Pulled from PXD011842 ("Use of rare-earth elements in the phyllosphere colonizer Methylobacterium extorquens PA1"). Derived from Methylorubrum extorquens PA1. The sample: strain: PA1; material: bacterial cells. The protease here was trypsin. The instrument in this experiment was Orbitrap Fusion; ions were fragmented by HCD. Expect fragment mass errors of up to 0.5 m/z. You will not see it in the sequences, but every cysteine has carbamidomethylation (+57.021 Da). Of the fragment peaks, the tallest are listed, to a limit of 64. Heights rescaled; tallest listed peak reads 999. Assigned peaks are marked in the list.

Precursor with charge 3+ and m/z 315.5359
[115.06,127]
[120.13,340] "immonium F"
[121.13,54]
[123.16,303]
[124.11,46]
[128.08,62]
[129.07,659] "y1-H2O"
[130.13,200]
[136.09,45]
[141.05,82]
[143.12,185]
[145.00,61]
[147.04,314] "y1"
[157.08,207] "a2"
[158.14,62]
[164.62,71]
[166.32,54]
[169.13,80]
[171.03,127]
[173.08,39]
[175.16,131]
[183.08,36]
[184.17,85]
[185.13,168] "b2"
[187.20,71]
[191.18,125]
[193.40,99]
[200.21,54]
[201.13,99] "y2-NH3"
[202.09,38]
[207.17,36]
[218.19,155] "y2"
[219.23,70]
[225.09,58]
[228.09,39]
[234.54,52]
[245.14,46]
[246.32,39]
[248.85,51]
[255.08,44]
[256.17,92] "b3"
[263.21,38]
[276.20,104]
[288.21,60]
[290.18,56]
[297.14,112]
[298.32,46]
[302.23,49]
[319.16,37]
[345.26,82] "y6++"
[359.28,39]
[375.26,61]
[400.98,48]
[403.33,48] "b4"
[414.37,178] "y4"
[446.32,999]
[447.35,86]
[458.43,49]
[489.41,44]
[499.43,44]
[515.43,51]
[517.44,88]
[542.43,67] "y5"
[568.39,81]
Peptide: LAAFKVPAK, probability 0.99
Mods: none; Molecular formula: C46H77N11O10; Precursor neutral mass: 943.586 Da